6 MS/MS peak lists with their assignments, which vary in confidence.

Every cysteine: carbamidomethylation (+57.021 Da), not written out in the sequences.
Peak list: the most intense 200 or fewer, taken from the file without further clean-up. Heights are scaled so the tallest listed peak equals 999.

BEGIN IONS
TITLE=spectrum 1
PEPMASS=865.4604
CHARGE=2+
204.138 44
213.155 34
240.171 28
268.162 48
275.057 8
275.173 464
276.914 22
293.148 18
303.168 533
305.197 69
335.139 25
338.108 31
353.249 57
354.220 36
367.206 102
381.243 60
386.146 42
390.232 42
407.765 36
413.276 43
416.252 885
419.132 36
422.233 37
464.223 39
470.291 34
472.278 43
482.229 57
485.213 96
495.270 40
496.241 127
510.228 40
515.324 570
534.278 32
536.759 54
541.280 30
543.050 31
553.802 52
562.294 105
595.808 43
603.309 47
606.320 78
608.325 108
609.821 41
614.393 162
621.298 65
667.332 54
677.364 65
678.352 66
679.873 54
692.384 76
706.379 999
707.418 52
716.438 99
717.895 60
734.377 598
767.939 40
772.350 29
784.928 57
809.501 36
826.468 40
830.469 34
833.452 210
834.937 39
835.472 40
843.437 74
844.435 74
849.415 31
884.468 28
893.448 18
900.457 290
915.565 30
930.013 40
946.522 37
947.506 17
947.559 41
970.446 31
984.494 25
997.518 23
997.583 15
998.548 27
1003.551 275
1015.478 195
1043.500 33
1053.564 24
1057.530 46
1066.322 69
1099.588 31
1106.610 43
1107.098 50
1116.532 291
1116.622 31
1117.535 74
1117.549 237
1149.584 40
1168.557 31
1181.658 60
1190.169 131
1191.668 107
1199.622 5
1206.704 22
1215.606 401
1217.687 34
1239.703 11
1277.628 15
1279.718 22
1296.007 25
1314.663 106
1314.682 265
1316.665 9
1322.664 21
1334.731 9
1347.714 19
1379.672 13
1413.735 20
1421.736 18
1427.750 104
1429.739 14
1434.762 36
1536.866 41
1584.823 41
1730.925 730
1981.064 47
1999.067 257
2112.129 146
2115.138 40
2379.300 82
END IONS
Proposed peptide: (+26.02)-YLIVVTDGHPLEGYK - 90%
Cleavages seen: 9 of 14
Protein match: Collagen alpha-1(VI) chain (COL6A1, P12109)
Fragment matches: [(496.24, "y4"), (706.38, "y6"), (843.44, "y7"), (900.46, "y8"), (1015.48, "y9"), (1116.53, "y10"), (1215.61, "y11"), (1314.66, "y12"), (1427.75, "y13"), (303.17, "b2"), (416.25, "b3"), (515.32, "b4"), (614.39, "b5"), (830.47, "b7"), (293.15, "y2-NH3"), (275.17, "a2"), (413.28, "internal-IVVT"), (844.44, "y7 13C"), (1117.54, "y10 13C")]

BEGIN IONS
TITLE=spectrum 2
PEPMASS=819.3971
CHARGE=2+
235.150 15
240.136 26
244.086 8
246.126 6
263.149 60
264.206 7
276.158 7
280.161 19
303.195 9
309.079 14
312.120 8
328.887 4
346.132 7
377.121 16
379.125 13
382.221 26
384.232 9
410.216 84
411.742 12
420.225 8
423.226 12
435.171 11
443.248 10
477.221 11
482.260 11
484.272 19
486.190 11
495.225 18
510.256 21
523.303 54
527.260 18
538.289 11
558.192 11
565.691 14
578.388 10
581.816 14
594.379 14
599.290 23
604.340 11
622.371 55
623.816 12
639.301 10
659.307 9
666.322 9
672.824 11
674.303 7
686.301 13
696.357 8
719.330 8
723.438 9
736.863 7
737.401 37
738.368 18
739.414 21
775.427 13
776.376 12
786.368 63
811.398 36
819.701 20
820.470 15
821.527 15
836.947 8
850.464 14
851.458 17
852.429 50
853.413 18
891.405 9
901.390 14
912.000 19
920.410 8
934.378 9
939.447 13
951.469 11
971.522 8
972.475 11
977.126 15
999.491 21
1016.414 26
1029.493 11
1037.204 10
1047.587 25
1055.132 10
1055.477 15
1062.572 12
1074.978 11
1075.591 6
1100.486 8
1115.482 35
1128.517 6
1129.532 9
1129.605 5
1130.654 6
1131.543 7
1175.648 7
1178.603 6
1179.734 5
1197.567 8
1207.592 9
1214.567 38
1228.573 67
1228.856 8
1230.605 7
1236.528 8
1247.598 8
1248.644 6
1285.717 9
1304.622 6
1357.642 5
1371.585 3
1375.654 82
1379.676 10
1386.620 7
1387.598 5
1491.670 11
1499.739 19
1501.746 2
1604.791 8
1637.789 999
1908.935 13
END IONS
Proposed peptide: (+26.02)-HVFIVDDFESFEK - 85%; alternatively something unlisted - 15%
Cleavages seen: 11 of 12
Protein match: Collagen alpha-1(XII) chain (COL12A1, Q99715)
Fragment matches: [(276.16, "y2"), (423.23, "y3"), (510.26, "y4"), (639.30, "y5"), (786.37, "y6"), (901.39, "y7"), (1016.41, "y8"), (1115.48, "y9"), (1228.57, "y10"), (1375.65, "y11"), (263.15, "b2"), (410.22, "b3"), (523.30, "b4"), (622.37, "b5"), (737.40, "b6"), (852.43, "b7"), (999.49, "b8"), (1128.52, "b9"), (1491.67, "b12"), (1357.64, "y11-H2O"), (1197.57, "b10-H2O"), (599.29, "b10-H2O^2"), (672.82, "b11-H2O^2"), (382.22, "a3"), (594.38, "a5"), (1637.79, "p")]

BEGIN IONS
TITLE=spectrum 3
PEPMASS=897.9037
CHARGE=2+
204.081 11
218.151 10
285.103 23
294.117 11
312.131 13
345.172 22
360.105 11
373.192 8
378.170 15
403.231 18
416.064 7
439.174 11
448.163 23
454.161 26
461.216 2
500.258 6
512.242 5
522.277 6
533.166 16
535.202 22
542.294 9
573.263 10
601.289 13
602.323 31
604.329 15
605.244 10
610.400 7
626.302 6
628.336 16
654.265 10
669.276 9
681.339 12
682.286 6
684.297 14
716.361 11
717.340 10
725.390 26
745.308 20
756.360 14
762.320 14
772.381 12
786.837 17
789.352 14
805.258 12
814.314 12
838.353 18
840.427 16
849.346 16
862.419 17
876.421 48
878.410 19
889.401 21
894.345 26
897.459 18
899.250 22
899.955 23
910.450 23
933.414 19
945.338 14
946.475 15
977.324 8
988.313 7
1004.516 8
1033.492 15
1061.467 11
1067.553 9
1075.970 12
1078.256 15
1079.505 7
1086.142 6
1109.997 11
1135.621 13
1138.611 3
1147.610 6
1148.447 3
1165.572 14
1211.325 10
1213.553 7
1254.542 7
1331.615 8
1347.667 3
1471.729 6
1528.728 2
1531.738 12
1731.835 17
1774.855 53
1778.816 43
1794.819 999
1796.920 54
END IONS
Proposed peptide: M(+15.99)HYSNISASADQALDR - 70%; alternatively MH(+15.99)YSNISASADQALDR - 5%; alternatively something unlisted - 25%
Positional isomers that this scan does not fully resolve.
Fragment matches (top candidate): [(403.23, "y3"), (602.32, "y5"), (717.34, "y6"), (946.48, "y9"), (1033.49, "y10"), (1347.67, "y13"), (285.10, "b2"), (448.16, "b3"), (535.20, "b4"), (762.32, "b6"), (849.35, "b7"), (745.31, "b6-NH3"), (889.40, "p-NH3^2")]

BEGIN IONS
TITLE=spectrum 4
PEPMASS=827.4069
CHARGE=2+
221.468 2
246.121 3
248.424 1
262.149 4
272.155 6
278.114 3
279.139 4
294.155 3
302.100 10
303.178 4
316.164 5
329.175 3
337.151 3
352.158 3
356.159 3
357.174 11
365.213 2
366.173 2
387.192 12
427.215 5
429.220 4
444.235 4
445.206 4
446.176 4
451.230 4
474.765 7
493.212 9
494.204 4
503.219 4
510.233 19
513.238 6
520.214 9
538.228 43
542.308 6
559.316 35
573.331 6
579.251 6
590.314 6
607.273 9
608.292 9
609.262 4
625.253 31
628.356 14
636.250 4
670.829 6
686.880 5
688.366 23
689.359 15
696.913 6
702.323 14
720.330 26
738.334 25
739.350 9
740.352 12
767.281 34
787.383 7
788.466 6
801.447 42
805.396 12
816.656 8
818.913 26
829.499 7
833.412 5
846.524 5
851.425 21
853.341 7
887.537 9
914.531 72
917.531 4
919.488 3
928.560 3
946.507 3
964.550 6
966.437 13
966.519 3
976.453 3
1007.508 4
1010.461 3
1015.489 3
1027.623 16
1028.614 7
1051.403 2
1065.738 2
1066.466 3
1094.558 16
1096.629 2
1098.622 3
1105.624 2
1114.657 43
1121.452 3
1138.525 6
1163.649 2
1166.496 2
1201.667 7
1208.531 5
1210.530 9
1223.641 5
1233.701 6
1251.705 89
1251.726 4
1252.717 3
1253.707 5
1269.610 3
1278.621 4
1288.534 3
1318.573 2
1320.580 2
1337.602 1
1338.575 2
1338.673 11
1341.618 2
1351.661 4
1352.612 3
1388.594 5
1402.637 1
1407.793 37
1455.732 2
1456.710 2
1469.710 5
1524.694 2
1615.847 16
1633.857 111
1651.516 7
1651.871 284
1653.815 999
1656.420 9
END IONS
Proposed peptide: SVEDAQDVSLALTQR, carrying a sodium ion in place of a proton (+21.982 Da) at an undetermined site - 40%; alternatively something unlisted - 60%
Fragment matches: [(303.18, "y2"), (788.47, "y7"), (887.54, "y8"), (1201.67, "y11"), (1338.67, "y12"), (767.28, "b7"), (1066.47, "b10"), (1351.66, "b13"), (387.19, "y3-NH3"), (1653.82, "p")]

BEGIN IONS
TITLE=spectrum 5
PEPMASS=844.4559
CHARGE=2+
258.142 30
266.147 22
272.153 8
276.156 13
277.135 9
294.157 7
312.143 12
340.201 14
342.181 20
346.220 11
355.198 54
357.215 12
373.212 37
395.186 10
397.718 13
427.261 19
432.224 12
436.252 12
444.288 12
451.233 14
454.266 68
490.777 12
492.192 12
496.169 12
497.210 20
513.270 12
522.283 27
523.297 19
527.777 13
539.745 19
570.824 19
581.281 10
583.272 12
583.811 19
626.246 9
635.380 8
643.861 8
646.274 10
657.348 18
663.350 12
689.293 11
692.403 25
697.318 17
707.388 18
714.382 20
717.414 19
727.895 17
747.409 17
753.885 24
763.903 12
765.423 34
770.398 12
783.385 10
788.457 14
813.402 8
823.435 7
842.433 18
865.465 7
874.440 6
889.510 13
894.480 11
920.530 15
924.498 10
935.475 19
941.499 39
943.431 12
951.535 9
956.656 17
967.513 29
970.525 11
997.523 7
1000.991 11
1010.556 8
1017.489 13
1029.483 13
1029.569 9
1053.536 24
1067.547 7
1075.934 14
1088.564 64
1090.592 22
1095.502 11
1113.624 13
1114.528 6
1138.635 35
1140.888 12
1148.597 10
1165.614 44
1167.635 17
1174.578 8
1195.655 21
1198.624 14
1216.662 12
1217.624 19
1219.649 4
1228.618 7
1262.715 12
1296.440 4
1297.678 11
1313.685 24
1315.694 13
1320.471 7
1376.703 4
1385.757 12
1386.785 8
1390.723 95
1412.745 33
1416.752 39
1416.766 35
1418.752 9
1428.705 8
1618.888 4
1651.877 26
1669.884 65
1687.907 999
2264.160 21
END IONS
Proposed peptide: no reliable match

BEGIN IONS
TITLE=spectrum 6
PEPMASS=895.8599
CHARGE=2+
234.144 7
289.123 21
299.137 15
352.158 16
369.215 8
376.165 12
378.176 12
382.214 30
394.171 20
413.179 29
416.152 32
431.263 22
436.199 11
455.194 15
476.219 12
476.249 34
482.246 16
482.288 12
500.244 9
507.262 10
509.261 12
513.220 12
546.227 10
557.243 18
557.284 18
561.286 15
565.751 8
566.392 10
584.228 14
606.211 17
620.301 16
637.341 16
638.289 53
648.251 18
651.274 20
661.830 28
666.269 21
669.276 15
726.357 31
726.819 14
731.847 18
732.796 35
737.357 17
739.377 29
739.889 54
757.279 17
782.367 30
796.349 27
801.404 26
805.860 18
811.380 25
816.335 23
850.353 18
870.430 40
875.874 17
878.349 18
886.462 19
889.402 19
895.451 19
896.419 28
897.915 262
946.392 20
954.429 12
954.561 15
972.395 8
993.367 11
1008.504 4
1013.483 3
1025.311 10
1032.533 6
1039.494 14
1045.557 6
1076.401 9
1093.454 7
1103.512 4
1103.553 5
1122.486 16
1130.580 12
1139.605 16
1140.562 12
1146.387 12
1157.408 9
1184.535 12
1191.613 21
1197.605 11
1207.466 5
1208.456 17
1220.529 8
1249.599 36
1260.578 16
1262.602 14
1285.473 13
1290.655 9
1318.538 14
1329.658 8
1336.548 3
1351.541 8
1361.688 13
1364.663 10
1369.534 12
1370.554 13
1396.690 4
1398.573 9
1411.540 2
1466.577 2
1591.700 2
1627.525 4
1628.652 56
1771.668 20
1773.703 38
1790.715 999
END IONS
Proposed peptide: YYQENFCEQICSK, carrying a sodium ion in place of a proton (+21.982 Da) at an undetermined site - 40%; alternatively something unlisted - 60%
Fragment matches: [(234.14, "y2"), (394.17, "y3"), (507.26, "y4"), (946.39, "y7"), (1093.45, "y8"), (1207.47, "y9"), (1336.55, "y10"), (732.80, "y11^2"), (455.19, "b3"), (584.23, "b4"), (376.17, "y3-H2O"), (1076.40, "y8-NH3"), (1318.54, "y10-H2O"), (299.14, "a2"), (1790.72, "p")]

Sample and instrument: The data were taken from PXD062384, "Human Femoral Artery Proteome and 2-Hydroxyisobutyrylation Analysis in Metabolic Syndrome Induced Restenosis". organism=Homo sapiens. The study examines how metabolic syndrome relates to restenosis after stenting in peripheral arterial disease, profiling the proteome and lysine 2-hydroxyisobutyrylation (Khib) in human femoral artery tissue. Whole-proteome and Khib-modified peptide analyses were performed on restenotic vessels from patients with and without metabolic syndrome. Digestion was done with trypsin. Analysis was carried out on timsTOF Pro. These are deconvoluted peaks, so an ion of higher charge, the precursor included, can appear at its 1+ m/z.